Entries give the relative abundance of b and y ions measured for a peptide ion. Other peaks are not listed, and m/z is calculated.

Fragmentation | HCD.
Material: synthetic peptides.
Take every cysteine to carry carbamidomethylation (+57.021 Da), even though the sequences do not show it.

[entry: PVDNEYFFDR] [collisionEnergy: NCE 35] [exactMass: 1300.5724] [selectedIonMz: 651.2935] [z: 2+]
             M/Z    INTENSITY (%)            label
--------------------------------------------------
          175.12              100               y1
          197.13               54               b2
          290.15                6               y2
          312.16               38               b3
          437.21               17               y3
          584.28               31               y4
          747.35               34               y5
          876.39               11               y6
          990.43               30               y7
         1105.46               59               y8
         1204.53               23               y9

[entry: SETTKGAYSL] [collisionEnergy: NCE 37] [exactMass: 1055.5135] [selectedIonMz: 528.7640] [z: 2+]
             M/Z    INTENSITY (%)            label
--------------------------------------------------
          132.10               99               y1
          217.08               97               b2
          219.13              100               y2
          318.13               13               b3
          370.20                8             y7++
          382.20                4               y3
          419.18                4               b4
          510.26                3               y5
          547.27                6               b5
          604.29               23               b6
          638.35               30               y6
          675.33               27               b7
          739.40               16               y7
          838.39                7               b8
          840.45               29               y8

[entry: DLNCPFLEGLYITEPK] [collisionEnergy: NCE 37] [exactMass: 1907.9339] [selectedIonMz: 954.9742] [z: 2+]
             M/Z    INTENSITY (%)            label
--------------------------------------------------
          147.11               12               y1
          229.12               66               b2
          244.17              100               y2
          343.16               51               b3
          373.21                8               y3
          474.26               32               y4
          503.19               23               b4
          587.34               19               y5
          750.40               22               y6
          863.49                5               y7
          920.51               34               y8
         1049.55               23               y9
         1162.64               14              y10
         1309.70                8              y11
         1406.76               23              y12